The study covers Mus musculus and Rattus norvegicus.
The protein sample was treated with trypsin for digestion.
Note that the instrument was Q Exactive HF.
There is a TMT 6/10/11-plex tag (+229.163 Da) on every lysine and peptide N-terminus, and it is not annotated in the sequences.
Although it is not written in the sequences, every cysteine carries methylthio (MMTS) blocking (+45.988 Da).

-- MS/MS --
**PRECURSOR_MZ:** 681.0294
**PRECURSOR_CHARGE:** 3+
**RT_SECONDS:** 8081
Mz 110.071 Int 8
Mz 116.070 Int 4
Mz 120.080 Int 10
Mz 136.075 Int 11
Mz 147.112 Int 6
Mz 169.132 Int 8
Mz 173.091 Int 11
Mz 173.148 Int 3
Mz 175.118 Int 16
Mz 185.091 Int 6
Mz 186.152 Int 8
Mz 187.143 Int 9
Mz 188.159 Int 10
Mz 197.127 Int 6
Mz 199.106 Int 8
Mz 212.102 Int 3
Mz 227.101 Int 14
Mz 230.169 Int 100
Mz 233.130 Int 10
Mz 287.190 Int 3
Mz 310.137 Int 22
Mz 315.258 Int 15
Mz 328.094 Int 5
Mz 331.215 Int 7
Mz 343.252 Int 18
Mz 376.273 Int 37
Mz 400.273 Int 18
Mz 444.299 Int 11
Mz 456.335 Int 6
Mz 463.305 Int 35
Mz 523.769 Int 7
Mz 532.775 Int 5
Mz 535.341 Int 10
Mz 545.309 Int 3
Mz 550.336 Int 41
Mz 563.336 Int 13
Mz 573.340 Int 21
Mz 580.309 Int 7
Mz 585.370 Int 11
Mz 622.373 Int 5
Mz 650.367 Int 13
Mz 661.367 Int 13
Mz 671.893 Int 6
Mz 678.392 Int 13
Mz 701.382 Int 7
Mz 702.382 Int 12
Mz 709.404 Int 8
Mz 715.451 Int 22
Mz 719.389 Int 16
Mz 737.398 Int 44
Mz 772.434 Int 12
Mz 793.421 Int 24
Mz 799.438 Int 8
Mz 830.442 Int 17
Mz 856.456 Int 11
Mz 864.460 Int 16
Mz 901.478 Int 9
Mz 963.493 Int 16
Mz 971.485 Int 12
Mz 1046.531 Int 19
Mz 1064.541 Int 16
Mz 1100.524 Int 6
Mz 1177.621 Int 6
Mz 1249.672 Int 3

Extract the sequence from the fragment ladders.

Neutral mass 2040.066 Da (precursor m/z 681.0294, 3+).

Start at 19.018 (water plus a proton) and follow the y series from the C-terminus:
y1 376.273: +357.255 = K(+229.16)
y2 463.305: +87.032 = S
y3 550.336: +87.031 = S
y4 678.392: +128.056 = Q
y5 793.421: +115.029 = D
y6 864.460: +71.039 = A
Gap from the last y ion to MH+: 1176.61 = residues left unassigned

For the b series, read from the N-terminus and start from a proton (1.007):
b1 343.252: +342.245 = L/I with the terminal +229.16
b2 400.273: +57.021 = G
b3 563.336: +163.063 = Y
b4 650.367: +87.031 = S
b5 737.398: +87.031 = S
b7 963.493: +226.095 = a gap that could be E + P
b8 1064.541: +101.048 = T
b9 1177.621: +113.080 = L/I

Putting the steps together: LGYSS[226.095]TLADQSSK. This is not a full sequence. L is written for L/I.

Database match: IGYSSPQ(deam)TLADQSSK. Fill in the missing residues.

Gap 226.095 -> PQ(deam) (226.095)
Calculated mass 2040.078 Da; observed 2040.066 Da.

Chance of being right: 98%
Explained peaks: {"imm. Y": 136.075, "internal SP": 185.091, "internal PQ(deam)-CO": 199.106, "internal PQ(deam)": 227.101, "cleaved tag": 230.169, "a1": 315.258, "b1": 343.252, "y1": 376.273, "b2": 400.273, "y2": 463.305, "a3": 535.341, "y3": 550.336, "b3": 563.336, "a4": 622.373, "b4": 650.367, "y4-NH3": 661.367, "y4": 678.392, "a5": 709.404, "b5-H2O": 719.389, "b5": 737.398, "y5": 793.421, "y6": 864.460, "b7": 963.493, "b8-H2O": 1046.531, "b8": 1064.541, "b9": 1177.621}